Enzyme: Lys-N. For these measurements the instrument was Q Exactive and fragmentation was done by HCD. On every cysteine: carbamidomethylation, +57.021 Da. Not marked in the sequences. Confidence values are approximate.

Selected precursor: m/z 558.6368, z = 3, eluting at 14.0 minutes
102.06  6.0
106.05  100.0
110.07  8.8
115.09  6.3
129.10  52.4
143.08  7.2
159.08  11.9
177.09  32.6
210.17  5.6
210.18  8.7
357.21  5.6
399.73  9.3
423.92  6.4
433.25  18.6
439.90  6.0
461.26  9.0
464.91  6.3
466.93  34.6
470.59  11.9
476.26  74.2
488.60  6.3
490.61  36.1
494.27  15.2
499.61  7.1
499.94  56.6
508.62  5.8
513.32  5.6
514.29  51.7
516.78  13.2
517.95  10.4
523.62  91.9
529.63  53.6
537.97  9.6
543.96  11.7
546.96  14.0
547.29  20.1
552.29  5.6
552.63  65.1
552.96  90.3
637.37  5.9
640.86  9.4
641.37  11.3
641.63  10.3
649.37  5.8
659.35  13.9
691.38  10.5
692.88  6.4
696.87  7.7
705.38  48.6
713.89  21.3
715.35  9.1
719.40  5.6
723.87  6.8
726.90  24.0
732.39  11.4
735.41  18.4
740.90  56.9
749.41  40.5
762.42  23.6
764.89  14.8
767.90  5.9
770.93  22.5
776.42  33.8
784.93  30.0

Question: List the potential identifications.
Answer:
- KVERERIRTEEAAS (0.99)

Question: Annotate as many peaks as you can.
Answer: 102.06 is imm E | 106.05 is y1 | 115.09 is AA-CO internal | 143.08 is AA internal | 159.08 is y2-H2O | 177.09 is y2 | 357.21 is b3 | 399.73 is b6^2 | 439.90 is y11^3 | 513.32 is b4 | 516.78 is y9^2 | 552.63 is parent-H2O^3 | 552.96 is parent-NH3^3 | 640.86 is b10-NH3^2 | 649.37 is b10^2 | 659.35 is y11^2 | 705.38 is b11-NH3^2 | 713.89 is b11^2 | 715.35 is y12-NH3^2 | 723.87 is y12^2 | 740.90 is b12-NH3^2 | 749.41 is b12^2 | 764.89 is y13-NH3^2 | 776.42 is b13-NH3^2 | 784.93 is b13^2